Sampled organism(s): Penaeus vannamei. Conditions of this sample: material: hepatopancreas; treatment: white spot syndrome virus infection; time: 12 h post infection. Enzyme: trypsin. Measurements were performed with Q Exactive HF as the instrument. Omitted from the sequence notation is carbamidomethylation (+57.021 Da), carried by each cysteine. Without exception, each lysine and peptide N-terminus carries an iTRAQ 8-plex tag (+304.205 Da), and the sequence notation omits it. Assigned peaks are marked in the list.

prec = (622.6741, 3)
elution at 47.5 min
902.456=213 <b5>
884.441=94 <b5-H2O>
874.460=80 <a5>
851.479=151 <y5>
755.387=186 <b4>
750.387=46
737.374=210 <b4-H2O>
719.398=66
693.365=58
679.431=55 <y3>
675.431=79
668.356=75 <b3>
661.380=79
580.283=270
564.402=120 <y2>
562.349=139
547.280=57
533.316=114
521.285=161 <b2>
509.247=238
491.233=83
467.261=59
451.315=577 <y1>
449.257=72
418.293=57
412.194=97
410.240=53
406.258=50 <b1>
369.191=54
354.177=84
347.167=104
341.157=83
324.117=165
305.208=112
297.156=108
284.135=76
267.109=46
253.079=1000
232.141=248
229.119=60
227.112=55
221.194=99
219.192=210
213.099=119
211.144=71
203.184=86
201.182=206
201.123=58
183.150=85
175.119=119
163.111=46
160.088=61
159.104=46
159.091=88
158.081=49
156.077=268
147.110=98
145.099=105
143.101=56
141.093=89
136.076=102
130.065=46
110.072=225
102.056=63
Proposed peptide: TDFSFIGDDIK (confident, 99%)
Chemical formula: C71[13C]14H132N18[15N]2O26
Monoisotopic mass: 1865.0032 Da
Error: -1.5 ppm
Cleavages seen: 9 of 10
Source protein: CWF19-like protein 1 (C7M84_001518, A0A423TTH4)
Location: 123-133
Precursor neutral mass: 1865.000 Da